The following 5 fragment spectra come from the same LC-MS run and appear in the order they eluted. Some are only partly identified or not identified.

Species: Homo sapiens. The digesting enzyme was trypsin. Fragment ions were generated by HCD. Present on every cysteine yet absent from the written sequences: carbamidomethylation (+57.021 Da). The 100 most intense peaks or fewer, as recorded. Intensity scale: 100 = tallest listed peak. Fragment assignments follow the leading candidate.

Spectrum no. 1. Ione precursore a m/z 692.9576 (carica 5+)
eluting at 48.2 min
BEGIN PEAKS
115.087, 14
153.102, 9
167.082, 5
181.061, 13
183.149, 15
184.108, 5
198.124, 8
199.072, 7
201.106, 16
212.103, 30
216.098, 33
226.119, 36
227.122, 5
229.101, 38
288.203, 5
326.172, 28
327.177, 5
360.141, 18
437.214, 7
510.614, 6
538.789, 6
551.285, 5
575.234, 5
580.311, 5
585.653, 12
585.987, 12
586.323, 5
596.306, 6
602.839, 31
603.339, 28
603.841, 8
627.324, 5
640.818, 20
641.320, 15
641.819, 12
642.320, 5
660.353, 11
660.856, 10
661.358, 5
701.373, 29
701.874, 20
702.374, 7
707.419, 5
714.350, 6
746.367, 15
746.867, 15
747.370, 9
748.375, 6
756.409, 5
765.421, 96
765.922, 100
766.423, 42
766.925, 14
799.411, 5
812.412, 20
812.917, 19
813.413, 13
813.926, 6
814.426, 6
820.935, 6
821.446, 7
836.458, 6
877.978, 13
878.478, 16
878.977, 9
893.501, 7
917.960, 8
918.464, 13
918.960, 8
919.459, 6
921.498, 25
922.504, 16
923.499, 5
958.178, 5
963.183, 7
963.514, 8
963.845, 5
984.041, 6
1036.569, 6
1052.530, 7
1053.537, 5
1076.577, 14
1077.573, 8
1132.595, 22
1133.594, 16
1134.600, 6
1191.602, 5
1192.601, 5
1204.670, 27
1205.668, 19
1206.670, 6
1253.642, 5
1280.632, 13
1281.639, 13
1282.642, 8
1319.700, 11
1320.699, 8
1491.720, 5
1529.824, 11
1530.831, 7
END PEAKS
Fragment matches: 707.419 = y(5) | 836.458 = y(6) +E | 1036.569 = y(8) +SL | 1204.670 = y(10) +PA | 602.839 = y(10)^2 | 1319.700 = y(11) +D | 660.353 = y(11)^2 | 1529.824 = y(13) +PI | 765.421 = y(13)^2 | 510.614 = y(13)^3 | 877.978 = y(15)^2 +PQ | 585.653 = y(15)^3 | 216.098 = b(2) +SQ | 575.234 = b(5) +PMM | 756.409 = y(13)-H2O^2 | 820.935 = y(14)-NH3^2 | 199.072 = b(2)-NH3 | 326.172 = internal PID | 360.141 = internal PMM | 437.214 = internal PNPQ | 551.285 = internal PQPID | 327.177 = internal PID 13C | 585.987 = y(15)^3 13C | 586.323 = y(15)^3 13C2 | 603.339 = y(10)^2 13C | 603.841 = y(10)^2 13C2 | 660.856 = y(11)^2 13C | 661.358 = y(11)^2 13C2 | 765.922 = y(13)^2 13C | 766.423 = y(13)^2 13C2 | 766.925 = y(13)^2 13C3 | 878.478 = y(15)^2 13C | 878.977 = y(15)^2 13C2 | 1205.668 = y(10) 13C | 1206.670 = y(10) 13C2 | 1320.699 = y(11) 13C | 1530.831 = y(13) 13C
First choice: SQPMMPVSRPMGPVPNPQPIDPASLEEFKRK
Reliability: probable
Next best: none close
Mods: none
Source protein: Plasmalemma vesicle-associated protein (PLVAP, Q9BX97)
Measured neutral mass: 3459.752 Da

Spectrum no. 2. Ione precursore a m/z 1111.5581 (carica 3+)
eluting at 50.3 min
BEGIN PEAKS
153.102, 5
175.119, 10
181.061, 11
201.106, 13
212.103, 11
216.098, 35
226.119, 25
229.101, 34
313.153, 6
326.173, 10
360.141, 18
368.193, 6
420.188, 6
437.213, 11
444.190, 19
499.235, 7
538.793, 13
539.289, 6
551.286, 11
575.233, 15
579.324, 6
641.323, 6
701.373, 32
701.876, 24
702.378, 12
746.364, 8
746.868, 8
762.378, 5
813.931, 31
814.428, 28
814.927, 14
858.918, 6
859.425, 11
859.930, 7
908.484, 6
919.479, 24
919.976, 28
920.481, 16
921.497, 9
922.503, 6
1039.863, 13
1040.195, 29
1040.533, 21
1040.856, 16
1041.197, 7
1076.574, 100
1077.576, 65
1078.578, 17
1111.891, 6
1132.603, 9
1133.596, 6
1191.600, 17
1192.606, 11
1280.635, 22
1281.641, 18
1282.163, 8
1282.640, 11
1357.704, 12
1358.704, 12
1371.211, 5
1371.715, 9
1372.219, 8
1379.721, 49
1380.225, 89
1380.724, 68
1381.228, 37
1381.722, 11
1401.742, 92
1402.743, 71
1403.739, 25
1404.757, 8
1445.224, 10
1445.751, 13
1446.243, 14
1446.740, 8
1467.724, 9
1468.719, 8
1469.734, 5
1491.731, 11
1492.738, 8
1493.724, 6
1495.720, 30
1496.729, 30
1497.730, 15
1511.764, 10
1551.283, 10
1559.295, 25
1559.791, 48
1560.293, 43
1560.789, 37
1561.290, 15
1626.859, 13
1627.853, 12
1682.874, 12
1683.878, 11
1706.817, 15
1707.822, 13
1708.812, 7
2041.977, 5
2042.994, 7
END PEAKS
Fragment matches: 175.119 = y(1) +R | 579.324 = y(4) +EFK | 908.484 = y(7) +SLE | 1076.574 = y(9) +PA | 538.793 = y(9)^2 | 1191.600 = y(10) +D | 1401.742 = y(12) +PI | 701.373 = y(12)^2 | 1626.859 = y(14) +PQ | 813.931 = y(14)^2 | 919.479 = y(16)^2 +PN | 1379.721 = y(25)^2 | 1445.224 = y(26)^2 +M | 1559.295 = y(28)^2 +PM | 1039.863 = y(28)^3 | 216.098 = b(2) +SQ | 313.153 = b(3) +P | 444.190 = b(4) +M | 575.233 = b(5) +M | 1495.720 = b(14) | 1706.817 = b(16) +PN | 1371.211 = y(25)-NH3^2 | 499.235 = b(9)-NH3^2 | 1467.724 = a(14) | 201.106 = internal PM-CO | 212.103 = internal PN | 226.119 = internal QP | 229.101 = internal PM | 326.173 = internal PID | 360.141 = internal PMM | 437.213 = internal PNPQ | 551.286 = internal PQPID | 701.876 = y(12)^2 13C | 702.378 = y(12)^2 13C2 | 814.428 = y(14)^2 13C | 814.927 = y(14)^2 13C2 | 919.976 = y(16)^2 13C | 920.481 = y(16)^2 13C2 | 1040.195 = y(28)^3 13C | 1040.533 = y(28)^3 13C2 | 1077.576 = y(9) 13C | 1078.578 = y(9) 13C2 | 1192.606 = y(10) 13C | 1371.715 = y(25)-NH3^2 13C | 1372.219 = y(25)-NH3^2 13C2 | 1380.225 = y(25)^2 13C | 1380.724 = y(25)^2 13C2 | 1381.228 = y(25)^2 13C3 | 1402.743 = y(12) 13C | 1403.739 = y(12) 13C2 | 1468.719 = a(14) 13C | 1469.734 = a(14) 13C2 | 1496.729 = b(14) 13C | 1497.730 = b(14) 13C2 | 1559.791 = y(28)^2 13C | 1560.293 = y(28)^2 13C2 | 1560.789 = y(28)^2 13C3 | 1627.853 = y(14) 13C | 1707.822 = b(16) 13C | 1708.812 = b(16) 13C2
First choice: SQPMMPVSRPMGPVPNPQPIDPASLEEFKR
Reliability: secure
Next best: none close
Mods: none
Source protein: Plasmalemma vesicle-associated protein (PLVAP, Q9BX97)
Measured neutral mass: 3331.652 Da

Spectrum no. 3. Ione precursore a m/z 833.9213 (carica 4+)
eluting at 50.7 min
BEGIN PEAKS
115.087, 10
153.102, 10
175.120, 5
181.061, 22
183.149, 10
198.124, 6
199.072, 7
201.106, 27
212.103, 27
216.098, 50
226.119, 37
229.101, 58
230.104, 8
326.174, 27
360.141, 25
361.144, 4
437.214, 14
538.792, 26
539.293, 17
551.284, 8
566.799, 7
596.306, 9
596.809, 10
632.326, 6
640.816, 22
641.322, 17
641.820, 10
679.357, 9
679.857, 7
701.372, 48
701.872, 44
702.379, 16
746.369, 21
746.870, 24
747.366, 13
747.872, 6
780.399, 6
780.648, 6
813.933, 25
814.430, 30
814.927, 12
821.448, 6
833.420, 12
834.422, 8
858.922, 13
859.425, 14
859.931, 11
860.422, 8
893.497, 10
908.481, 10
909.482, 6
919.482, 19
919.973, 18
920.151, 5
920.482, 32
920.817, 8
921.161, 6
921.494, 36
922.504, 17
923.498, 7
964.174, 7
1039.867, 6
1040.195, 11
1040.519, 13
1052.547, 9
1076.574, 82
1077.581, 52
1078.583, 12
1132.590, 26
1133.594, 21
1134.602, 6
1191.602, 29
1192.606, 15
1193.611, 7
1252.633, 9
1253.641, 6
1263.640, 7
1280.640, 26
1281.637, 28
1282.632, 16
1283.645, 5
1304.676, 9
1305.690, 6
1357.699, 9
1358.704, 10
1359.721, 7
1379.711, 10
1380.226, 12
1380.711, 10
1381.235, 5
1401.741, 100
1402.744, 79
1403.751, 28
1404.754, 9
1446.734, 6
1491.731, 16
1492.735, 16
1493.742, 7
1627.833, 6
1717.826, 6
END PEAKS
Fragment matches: 175.120 = y(1) +R | 821.448 = y(6) | 908.481 = y(7) +S | 1076.574 = y(9) +PA | 538.792 = y(9)^2 | 1191.602 = y(10) +D | 596.306 = y(10)^2 | 1304.676 = y(11) +I | 1401.741 = y(12) +P | 701.372 = y(12)^2 | 813.933 = y(14)^2 +PQ | 919.482 = y(16)^2 +PN | 1379.711 = y(25)^2 | 920.151 = y(25)^3 | 1039.867 = y(28)^3 +PMM | 216.098 = b(2) +SQ | 199.072 = b(2)-NH3 | 198.124 = internal QP-CO | 201.106 = internal PM-CO | 212.103 = internal PN | 226.119 = internal QP | 229.101 = internal PM | 326.174 = internal PID | 360.141 = internal PMM | 437.214 = internal PNPQ | 551.284 = internal PQPID | 230.104 = internal PM 13C | 361.144 = internal PMM 13C | 539.293 = y(9)^2 13C | 596.809 = y(10)^2 13C | 701.872 = y(12)^2 13C | 702.379 = y(12)^2 13C2 | 814.430 = y(14)^2 13C | 814.927 = y(14)^2 13C2 | 909.482 = y(7) 13C | 1040.195 = y(28)^3 13C | 1077.581 = y(9) 13C | 1078.583 = y(9) 13C2 | 1192.606 = y(10) 13C | 1193.611 = y(10) 13C2 | 1305.690 = y(11) 13C | 1402.744 = y(12) 13C | 1403.751 = y(12) 13C2 | 1404.754 = y(12) 13C3
First choice: SQPMMPVSRPMGPVPNPQPIDPASLEEFKR
Reliability: secure
Next best: none close
Mods: none
Source protein: Plasmalemma vesicle-associated protein (PLVAP, Q9BX97)
Measured neutral mass: 3331.656 Da

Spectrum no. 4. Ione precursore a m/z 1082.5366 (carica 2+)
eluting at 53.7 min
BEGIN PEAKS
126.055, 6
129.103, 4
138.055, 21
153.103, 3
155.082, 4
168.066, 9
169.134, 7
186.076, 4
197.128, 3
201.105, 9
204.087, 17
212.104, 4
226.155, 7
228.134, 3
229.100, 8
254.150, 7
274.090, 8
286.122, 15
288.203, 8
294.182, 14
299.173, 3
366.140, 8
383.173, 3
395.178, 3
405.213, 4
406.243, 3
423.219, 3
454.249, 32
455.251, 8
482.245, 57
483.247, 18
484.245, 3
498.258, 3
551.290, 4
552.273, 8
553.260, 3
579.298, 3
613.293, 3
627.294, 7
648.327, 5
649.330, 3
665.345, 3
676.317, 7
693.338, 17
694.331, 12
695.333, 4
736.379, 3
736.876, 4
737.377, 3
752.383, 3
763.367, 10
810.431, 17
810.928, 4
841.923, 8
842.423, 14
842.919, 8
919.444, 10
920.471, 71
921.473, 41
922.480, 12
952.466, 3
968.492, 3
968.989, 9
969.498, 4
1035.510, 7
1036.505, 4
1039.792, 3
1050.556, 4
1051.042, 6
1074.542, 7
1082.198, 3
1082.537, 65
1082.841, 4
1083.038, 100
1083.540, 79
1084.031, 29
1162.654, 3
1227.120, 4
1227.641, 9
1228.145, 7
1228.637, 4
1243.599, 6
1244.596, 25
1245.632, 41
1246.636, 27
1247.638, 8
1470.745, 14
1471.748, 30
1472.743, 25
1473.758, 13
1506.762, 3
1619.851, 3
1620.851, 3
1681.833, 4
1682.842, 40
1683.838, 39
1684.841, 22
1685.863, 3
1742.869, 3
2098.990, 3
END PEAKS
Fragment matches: 294.182 = y(2) +FK | 423.219 = y(3) +E | 552.273 = y(4) +E | 665.345 = y(5) +L | 752.383 = y(6) +S | 920.471 = y(8) +PA | 1035.510 = y(9) +D | 1245.632 = y(11) +PI | 1471.748 = y(13) +PQ(deam) | 736.379 = y(13)^2 | 1682.842 = y(15) +PN | 841.923 = y(15)^2 | 968.492 = y(18)^2 +GPV | 229.100 = b(2) +PM | 286.122 = b(3) +G | 383.173 = b(4) +P | 482.245 = b(5) +V | 579.298 = b(6) +P | 693.338 = b(7) +N | 919.444 = b(9) +PQ(deam) | 1244.596 = b(12) +PID | 129.103 = y(1)-H2O | 405.213 = y(3)-H2O | 648.327 = y(5)-NH3 | 1227.641 = y(11)-H2O | 676.317 = b(7)-NH3 | 201.105 = a(2) | 454.249 = a(5) | 1082.537 = parent^2 | 155.082 = internal GP | 169.134 = internal PV-CO | 197.128 = internal PV | 212.104 = internal PN | 254.150 = internal GPV | 498.258 = internal PASLE | 627.294 = internal PASLEE | 455.251 = a(5) 13C | 483.247 = b(5) 13C | 649.330 = y(5)-NH3 13C | 736.876 = y(13)^2 13C | 737.377 = y(13)^2 13C2 | 842.423 = y(15)^2 13C | 842.919 = y(15)^2 13C2 | 921.473 = y(8) 13C | 922.480 = y(8) 13C2 | 1036.505 = y(9) 13C | 1083.038 = parent^2 13C | 1083.540 = parent^2 13C2 | 1228.637 = y(11)-H2O 13C | 1246.636 = y(11) 13C | 1247.638 = y(11) 13C2 | 1472.743 = y(13) 13C | 1473.758 = y(13) 13C2 | 1683.838 = y(15) 13C | 1684.841 = y(15) 13C2
First choice: PMGPVPNPQ(deam)PIDPASLEEFK
Reliability: favoured
Next best: PMGPVPN(deam)PQPIDPASLEEFK (outside chance)
Positional isomers that this scan does not fully resolve.
Source protein: Plasmalemma vesicle-associated protein (PLVAP, Q9BX97)
Measured neutral mass: 2163.059 Da

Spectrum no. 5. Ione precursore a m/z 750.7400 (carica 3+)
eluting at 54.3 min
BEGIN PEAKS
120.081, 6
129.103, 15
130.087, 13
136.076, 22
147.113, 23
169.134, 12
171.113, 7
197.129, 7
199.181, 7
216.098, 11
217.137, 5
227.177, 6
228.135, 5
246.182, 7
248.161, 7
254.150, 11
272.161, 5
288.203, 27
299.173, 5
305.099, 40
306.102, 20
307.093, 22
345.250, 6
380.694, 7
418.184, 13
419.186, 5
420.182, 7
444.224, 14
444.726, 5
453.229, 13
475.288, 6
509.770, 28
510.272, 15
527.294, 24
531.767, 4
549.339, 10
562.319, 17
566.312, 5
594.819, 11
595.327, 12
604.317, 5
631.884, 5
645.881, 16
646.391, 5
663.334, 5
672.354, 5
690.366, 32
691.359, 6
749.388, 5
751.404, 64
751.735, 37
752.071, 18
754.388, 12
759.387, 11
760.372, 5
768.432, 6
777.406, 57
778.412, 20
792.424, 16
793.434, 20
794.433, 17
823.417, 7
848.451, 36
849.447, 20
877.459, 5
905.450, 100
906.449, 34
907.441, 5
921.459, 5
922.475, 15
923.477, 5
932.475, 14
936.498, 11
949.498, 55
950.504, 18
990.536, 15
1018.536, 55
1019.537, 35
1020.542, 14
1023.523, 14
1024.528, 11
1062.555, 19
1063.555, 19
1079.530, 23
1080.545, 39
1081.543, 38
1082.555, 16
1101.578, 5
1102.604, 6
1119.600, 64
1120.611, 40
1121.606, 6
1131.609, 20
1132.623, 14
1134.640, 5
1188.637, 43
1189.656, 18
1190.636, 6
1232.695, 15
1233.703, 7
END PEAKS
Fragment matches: 147.113 = y(1) +K | 248.161 = y(2) +T | 475.288 = y(4) +NL | 562.319 = y(5) +S | 777.406 = y(7) +SQ | 848.451 = y(8) +A | 949.498 = y(9) +T | 1119.600 = y(11) +GL | 1232.695 = y(12) +L | 527.294 = b(5) | 690.366 = b(6) +Y | 905.450 = b(8) +SQ | 453.229 = b(8)^2 | 1018.536 = b(9) +L | 509.770 = b(9)^2 | 1131.609 = b(10) +L | 566.312 = b(10)^2 | 1188.637 = b(11) +G | 594.819 = b(11)^2 | 129.103 = y(1)-H2O | 130.087 = y(1)-NH3 | 380.694 = y(7)-NH3^2 | 932.475 = y(9)-NH3 | 1101.578 = y(11)-H2O | 672.354 = b(6)-H2O | 759.387 = b(7)-H2O | 760.372 = b(7)-NH3 | 444.224 = b(8)-H2O^2 | 936.498 = b(18)-H2O^2 | 877.459 = a(8) | 990.536 = a(9) | 171.113 = internal GL | 199.181 = internal LL-CO | 216.098 = internal SQ | 227.177 = internal LL | 228.135 = internal NL | 254.150 = internal GLT-H2O | 272.161 = internal GLT | 136.076 = immonium Y | 444.726 = b(8)-H2O^2 13C | 510.272 = b(9)^2 13C | 778.412 = y(7) 13C | 849.447 = y(8) 13C | 906.449 = b(8) 13C | 950.504 = y(9) 13C | 1019.537 = b(9) 13C | 1020.542 = b(9) 13C2 | 1120.611 = y(11) 13C | 1121.606 = y(11) 13C2 | 1233.703 = y(12) 13C
First choice: RAEGLYSQLLGLTASQSNLTK
Reliability: secure
Next best: none close
Mods: none
Source protein: Plasmalemma vesicle-associated protein (PLVAP, Q9BX97)
Measured neutral mass: 2249.198 Da